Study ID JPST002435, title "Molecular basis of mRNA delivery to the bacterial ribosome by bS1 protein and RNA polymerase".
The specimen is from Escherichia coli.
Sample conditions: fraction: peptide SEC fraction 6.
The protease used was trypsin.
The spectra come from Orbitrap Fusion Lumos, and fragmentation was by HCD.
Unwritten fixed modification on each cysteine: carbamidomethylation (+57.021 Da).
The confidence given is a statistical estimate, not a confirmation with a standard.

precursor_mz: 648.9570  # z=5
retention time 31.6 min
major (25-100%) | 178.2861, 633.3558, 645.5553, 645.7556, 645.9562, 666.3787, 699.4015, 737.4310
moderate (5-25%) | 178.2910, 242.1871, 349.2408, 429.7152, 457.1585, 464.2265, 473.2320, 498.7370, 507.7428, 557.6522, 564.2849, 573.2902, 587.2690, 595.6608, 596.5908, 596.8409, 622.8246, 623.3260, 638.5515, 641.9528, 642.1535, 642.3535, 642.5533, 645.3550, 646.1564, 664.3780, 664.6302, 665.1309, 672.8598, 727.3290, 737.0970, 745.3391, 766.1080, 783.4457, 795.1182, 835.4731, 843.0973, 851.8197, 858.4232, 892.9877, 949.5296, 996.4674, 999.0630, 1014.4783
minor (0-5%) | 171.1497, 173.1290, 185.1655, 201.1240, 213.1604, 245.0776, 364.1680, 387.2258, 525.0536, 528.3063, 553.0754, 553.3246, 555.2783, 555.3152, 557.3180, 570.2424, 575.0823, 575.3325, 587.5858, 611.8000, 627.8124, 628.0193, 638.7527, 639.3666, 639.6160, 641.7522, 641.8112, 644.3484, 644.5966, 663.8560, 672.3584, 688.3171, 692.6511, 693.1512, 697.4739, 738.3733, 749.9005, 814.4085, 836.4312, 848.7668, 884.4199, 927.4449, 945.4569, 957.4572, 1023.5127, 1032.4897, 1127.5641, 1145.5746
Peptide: QTDELTGLSSLVVLDSAERTAGGKDLRPALK (fairly confident)
Monoisotopic mass: 3239.7361 Da
Precursor mass error: +3.8 ppm
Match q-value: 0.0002
Protein: DNA-directed RNA polymerase subunit beta' (rpoC, P0A8T8)
Organism: Escherichia coli
Measured neutral mass: 3239.749 Da
Fragment assignments: 697.4739 [y6], 349.2408 [y6++], 528.3063 [y15+++], 835.4731 [y16++], 557.3180 [y16+++], 892.9877 [y17++], 595.6608 [y17+++], 949.5296 [y18++], 633.3558 [y18+++], 999.0630 [y19++], 666.3787 [y19+++], 699.4015 [y20+++], 737.0970 [y21+++], 766.1080 [y22+++], 795.1182 [y23+++], 851.8197 [y25+++], 587.2690 [b5], 688.3171 [b6], 745.3391 [b7], 858.4232 [b8], 945.4569 [b9], 1032.4897 [b10], 1145.5746 [b11], 848.7668 [b25+++], 242.1871 [y2-H2O], 783.4457 [y15-NH3++], 457.1585 [b4-NH3], 570.2424 [b5-NH3], 727.3290 [b7-H2O], 927.4449 [b9-H2O], 1014.4783 [b10-H2O], 1127.5641 [b11-H2O], 645.3550 [precursor-H2O^5], 645.5553 [precursor-NH3^5], 173.1290 [int(LS-CO)], 185.1655 [int(LV-CO)], 201.1240 [int(LS)], 213.1604 [int(LV)], 245.0776 [int(DE)], 387.2258 [int(SSLV)], 557.6522 [y16+++ 13C], 645.7556 [precursor-NH3^5 13C], 645.9562 [precursor-NH3^5 13C2], 646.1564 [precursor-NH3^5 13C3], 737.4310 [y21+++ 13C]